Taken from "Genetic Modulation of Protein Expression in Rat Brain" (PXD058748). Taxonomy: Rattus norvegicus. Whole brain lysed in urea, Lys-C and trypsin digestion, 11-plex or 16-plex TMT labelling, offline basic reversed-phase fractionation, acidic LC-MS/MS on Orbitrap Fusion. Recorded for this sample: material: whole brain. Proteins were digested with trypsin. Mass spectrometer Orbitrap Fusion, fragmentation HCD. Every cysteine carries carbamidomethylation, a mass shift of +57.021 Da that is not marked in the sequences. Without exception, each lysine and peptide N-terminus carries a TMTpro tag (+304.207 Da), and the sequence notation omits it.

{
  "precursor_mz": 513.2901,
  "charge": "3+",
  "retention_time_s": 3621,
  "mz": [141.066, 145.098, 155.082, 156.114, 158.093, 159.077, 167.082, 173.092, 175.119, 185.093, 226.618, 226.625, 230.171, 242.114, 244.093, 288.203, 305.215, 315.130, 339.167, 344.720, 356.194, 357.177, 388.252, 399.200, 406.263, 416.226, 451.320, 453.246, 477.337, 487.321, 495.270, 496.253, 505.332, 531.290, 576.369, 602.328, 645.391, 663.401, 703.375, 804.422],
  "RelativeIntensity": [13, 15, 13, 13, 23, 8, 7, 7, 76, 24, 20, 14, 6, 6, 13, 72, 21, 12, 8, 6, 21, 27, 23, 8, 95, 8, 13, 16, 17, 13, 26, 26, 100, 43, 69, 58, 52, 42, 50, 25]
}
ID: TVASATTANEIR - firm
Modified residues: only the fixed ones
Precursor mass error: +3.4 ppm
Cleavages seen: 10 of 11
Residues the ladder does not order: N9-E10
Assignments: 505.332: b2; 406.263: b1; 175.119: y1; 288.203: y2; 576.369: b3; 602.328: y5; 645.391: b4-18; 703.375: y6; 531.290: y4; 663.401: b4; 357.177: internal NEI; 804.422: y7; 158.093: y1-17; 305.215: whole tag; 477.337: a2; 145.098: internal AT-28; 141.066: internal AS-18; 155.082: internal AT-18; 244.093: internal NE; 487.321: b2-18; 315.130: internal ANE; 159.077: internal AS; 339.167: internal NEI-18; 173.092: internal AT